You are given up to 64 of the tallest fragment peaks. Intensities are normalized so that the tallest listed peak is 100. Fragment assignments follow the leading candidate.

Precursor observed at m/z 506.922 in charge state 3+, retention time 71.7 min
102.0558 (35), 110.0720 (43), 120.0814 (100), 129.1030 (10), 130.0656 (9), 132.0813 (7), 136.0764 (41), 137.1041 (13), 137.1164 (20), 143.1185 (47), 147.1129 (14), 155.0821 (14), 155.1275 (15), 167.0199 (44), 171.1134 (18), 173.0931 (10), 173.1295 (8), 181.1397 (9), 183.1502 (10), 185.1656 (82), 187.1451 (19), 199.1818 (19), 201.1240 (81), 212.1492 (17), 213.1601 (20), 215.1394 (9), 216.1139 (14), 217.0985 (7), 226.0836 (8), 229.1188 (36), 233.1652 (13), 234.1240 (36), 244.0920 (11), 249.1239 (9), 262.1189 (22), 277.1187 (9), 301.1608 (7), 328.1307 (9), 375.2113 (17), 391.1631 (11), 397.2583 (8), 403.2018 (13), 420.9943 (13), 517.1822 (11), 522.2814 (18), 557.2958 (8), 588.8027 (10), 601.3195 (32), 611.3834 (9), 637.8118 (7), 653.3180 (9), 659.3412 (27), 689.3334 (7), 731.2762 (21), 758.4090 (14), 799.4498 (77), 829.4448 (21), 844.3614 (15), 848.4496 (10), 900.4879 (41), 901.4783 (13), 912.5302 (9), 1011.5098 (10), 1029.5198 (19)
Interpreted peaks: 102.0558 = imm E, 110.0720 = imm H, 120.0814 = imm F, 136.0764 = imm Y, 137.1164 = y1-H2O, 155.1275 = y1, 201.1240 = a2, 212.1492 = y2, 229.1188 = b2, 375.2113 = y3, 391.1631 = internal-ENF, 522.2814 = y4, 588.8027 = y10++, 659.3412 = y5, 758.4090 = y6, 829.4448 = y7, 900.4879 = y8, 1011.5098 = y9-H2O, 1029.5198 = y9
Leading candidate: VENFEAAVHFYGK(+8.01)
Posterior probability: 0.99
Alternatives: none found
Mods: a heavy SILAC label on K13; Elemental formula: C65[13C]6H99N15[15N]2O20; Monoisotopic mass: 1517.7394 Da; Intensity explained: 43%; Backbone bonds with an ion: 11 of 12; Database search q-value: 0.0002; Species: Homo sapiens; Neutral mass: 1517.744 Da

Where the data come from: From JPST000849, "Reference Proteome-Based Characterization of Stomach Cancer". The biological material was derived from Homo sapiens. Recorded for this sample: strain: SNU-16; material: cells; health: stomach cancer; fraction: fraction 6. The protease used was trypsin. The spectra come from Q Exactive, and fragmentation was by HCD.